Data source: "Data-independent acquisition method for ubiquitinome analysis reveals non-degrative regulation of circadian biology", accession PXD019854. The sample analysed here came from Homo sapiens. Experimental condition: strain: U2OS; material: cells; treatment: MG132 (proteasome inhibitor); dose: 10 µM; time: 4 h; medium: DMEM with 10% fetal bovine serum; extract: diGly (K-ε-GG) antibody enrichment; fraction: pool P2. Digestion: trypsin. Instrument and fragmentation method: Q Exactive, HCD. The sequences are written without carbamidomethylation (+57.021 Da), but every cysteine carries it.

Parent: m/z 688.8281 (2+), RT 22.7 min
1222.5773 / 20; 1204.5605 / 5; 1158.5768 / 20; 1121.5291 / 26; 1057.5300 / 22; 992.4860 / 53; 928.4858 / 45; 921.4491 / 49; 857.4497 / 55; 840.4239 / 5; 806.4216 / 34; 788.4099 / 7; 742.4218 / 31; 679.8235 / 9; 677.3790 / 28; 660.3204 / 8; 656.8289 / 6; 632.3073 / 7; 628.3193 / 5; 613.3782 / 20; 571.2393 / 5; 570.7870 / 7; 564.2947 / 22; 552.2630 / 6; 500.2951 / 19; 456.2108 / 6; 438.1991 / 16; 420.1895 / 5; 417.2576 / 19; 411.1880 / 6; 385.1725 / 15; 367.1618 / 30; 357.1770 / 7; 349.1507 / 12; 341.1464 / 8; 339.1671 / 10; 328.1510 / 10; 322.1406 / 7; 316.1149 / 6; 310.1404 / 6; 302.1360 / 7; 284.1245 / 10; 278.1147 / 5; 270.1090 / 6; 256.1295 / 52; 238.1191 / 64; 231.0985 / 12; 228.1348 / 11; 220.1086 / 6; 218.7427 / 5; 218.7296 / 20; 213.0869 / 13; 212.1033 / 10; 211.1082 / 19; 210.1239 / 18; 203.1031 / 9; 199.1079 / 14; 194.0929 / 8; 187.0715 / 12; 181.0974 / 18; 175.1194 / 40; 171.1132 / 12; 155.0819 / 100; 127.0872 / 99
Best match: GPTEADELM[Oxidation]K[GG]R
Probability: 99%
PTMs: oxidation on M9 and a diglycine remnant of ubiquitin on K10
Formula: C55H93N17O22S
Monoisotopic mass: 1375.6402 Da
Mass error: +1.1 ppm
Share of listed intensity explained: 88%
Bonds covered: 10 of 10
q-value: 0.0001
Interpreted peaks:
* 127.0872 = a2
* 155.0819 = b2
* 171.1132 = int(PT-28)
* 175.1194 = y1
* 181.0974 = int(PT-18)
* 187.0715 = int(AD)
* 199.1079 = int(PT)
* 203.1031 = int(TE-28)
* 213.0869 = int(TE-18)
* 228.1348 = a3
* 231.0985 = int(TE)
* 238.1191 = b3-18
* 256.1295 = b3
* 284.1245 = int(TEA-18)
* 302.1360 = int(TEA)
* 310.1404 = int(PTE-18)
* 316.1149 = int(EAD)
* 328.1510 = int(PTE)
* 357.1770 = a4
* 367.1618 = b4-18
* 385.1725 = b4
* 417.2576 = y2
* 438.1991 = b5-18
* 456.2108 = b5
* 500.2951 = y3-64
* 552.2630 = y8-18^2+
* 564.2947 = y3
* 571.2393 = b6
* 613.3782 = y4-64
* 628.3193 = y10-64^2+
* 632.3073 = int(ELM[Oxidation]K[GG])
* 656.8289 = precursor-64^2+
* 660.3204 = y10^2+
* 677.3790 = y4
* 679.8235 = precursor-18^2+
* 742.4218 = y5-64
* 788.4099 = y5-18
* 806.4216 = y5
* 857.4497 = y6-64
* 921.4491 = y6
* 928.4858 = y7-64
* 992.4860 = y7
* 1057.5300 = y8-64
* 1121.5291 = y8
* 1158.5768 = y9-64
* 1204.5605 = y9-18
* 1222.5773 = y9